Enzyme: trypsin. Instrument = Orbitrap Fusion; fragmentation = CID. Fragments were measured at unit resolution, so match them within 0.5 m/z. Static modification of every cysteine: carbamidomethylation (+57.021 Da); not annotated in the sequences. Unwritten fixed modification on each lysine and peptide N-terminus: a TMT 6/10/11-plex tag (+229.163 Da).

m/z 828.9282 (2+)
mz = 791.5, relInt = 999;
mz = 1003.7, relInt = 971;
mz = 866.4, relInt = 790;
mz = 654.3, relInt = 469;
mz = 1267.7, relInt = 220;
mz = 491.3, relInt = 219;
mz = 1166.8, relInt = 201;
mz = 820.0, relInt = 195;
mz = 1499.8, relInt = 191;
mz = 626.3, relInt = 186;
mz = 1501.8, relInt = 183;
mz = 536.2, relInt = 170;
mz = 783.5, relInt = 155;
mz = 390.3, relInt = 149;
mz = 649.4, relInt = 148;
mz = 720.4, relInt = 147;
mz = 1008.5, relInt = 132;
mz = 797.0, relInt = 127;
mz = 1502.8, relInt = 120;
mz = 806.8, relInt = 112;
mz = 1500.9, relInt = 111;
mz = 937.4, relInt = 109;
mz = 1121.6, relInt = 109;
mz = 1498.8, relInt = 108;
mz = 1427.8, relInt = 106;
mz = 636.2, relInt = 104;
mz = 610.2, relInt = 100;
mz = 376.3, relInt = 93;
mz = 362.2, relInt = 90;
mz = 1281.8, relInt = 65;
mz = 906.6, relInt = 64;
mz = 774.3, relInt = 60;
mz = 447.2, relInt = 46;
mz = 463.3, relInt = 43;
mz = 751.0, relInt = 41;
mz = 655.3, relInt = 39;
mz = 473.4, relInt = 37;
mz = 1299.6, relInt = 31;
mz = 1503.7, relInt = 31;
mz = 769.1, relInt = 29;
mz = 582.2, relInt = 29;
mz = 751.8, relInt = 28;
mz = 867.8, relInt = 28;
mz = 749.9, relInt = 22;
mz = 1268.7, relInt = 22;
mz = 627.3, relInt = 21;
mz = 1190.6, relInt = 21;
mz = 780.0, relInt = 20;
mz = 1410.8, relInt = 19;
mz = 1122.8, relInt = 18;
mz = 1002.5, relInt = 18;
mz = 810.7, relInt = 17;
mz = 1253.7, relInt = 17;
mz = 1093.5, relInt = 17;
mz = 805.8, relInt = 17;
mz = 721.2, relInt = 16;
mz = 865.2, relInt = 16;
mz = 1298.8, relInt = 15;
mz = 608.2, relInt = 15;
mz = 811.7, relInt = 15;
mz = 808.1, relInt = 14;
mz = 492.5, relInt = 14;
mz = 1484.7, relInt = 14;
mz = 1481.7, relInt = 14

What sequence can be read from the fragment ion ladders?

Since the precursor at m/z 828.9282 has charge 2+, its neutral mass is 1655.842 Da.

y ladder, read from the C-terminal end, beginning with water plus a proton (19.018):
y1 376.3: +357.3 = K(+229.16)
y2 536.2: +159.9 = C(+57.02)
y3 649.4: +113.2 = L/I
y4 720.4: +71.0 = A
y5 791.5: +71.1 = A
y6 906.6: +115.1 = D
y7 1003.7: +97.1 = P
y8 1166.8: +163.1 = Y
y9 1267.7: +100.9 = T
Beyond the last y ion, up to the whole peptide (MH+): 389.1 = C(+57.02) with the terminal +229.16

Start at 1.007 (a proton) and follow the b series from the N-terminus:
b1 390.3: +389.3 = C(+57.02) with the terminal +229.16
b2 491.3: +101.0 = T
b3 654.3: +163.0 = Y
b5 866.4: +212.1 = a mass that would fit D + P, or L/I + V
b6 937.4: +71.0 = A
b7 1008.5: +71.1 = A
b8 1121.6: +113.1 = L/I
b9 1281.8: +160.2 = C(+57.02)
From the final b ion to the full peptide (MH+, water subtracted): 357.0 = K(+229.16)

The sequence assigned to this spectrum is CTYPDAALCK, and its computed mass is 1655.842 Da. The masses do not tell L from I, so that choice is not read from the ladders.

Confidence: very high, 99%
Interpreted peaks: y5 at 791.5 | y7 at 1003.7 | b5 at 866.4 | b3 at 654.3 | y9 at 1267.7 | b2 at 491.3 | y8 at 1166.8 | parent-18^2 at 820.0 | a3 at 626.3 | y2 at 536.2 | b1 at 390.3 | y3 at 649.4 | y4 at 720.4 | b7 at 1008.5 | b6 at 937.4 | b8 at 1121.6 | b3-18 at 636.2 | y1 at 376.3 | a1 at 362.2 | b9 at 1281.8 | y6 at 906.6 | y5-17 at 774.3 | a2 at 463.3 | b3 isotope at 655.3 | b2-18 at 473.4 | y9 isotope at 1268.7 | y4 isotope at 721.2 | b2 isotope at 492.5